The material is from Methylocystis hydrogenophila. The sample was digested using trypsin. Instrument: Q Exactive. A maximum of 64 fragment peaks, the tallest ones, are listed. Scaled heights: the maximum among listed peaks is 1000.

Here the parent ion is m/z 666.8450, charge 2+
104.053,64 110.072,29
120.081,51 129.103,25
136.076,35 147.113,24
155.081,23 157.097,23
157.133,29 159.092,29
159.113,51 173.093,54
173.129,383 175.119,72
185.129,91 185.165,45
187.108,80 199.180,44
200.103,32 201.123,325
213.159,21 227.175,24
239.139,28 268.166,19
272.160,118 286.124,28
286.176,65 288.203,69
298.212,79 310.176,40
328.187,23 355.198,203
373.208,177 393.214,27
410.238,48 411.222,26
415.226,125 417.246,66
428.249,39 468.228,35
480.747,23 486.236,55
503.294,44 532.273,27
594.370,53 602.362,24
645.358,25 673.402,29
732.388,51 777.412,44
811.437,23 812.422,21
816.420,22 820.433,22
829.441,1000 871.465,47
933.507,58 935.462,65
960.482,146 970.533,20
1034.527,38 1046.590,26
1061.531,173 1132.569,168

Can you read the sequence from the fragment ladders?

Precursor (2+) at m/z 666.8450: neutral mass 1331.675 Da.

y series, reading in from the C-terminus, initial value water plus a proton (19.018):
y1 175.119: +156.101 = R
y2 288.203: +113.084 = L/I
y3 417.246: +129.043 = E
y4 532.273: +115.027 = D
y5 645.358: +113.085 = L/I
y6 732.388: +87.030 = S
y7 829.441: +97.053 = P
y8 960.482: +131.041 = M
y9 1061.531: +101.049 = T
y10 1132.569: +71.038 = A
Interval from the last y ion to the full peptide (MH+): 200.11 = a gap that could be L/I + S, or T + V

b series from the N-terminal end, starting value H+ (1.007):
b2 201.123: +200.116 = a gap that could be L/I + S, or T + V
b3 272.160: +71.037 = A
b4 373.208: +101.048 = T

Together the steps give <gap 200.116>ATMPSLDELR, with each open stretch written as its mass. Read L as L or I.

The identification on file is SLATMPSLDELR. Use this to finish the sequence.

SL accounts for the 200.116 gap (calc. 200.116).
Total: 1331.676 Da calculated, 1331.675 Da from the precursor.

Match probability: 99%
Explained peaks: y1 (175.119), y2 (288.203), y3 (417.246), y4 (532.273), y5 (645.358), y6 (732.388), y7 (829.441), y7(2+) (415.226), y8 (960.482), y8(2+) (480.747), y9 (1061.531), y10 (1132.569), b2 (201.123), b3 (272.160), b4 (373.208), y7-H2O (811.437), y7-NH3 (812.422), b4-H2O (355.198), b5-H2O (486.236), a2 (173.129), int. AT-H2O (155.081), int. LA-CO (157.133), int. AT (173.093), int. LA (185.129), int. LAT-H2O (268.166), int. LAT (286.176), M immonium (104.053)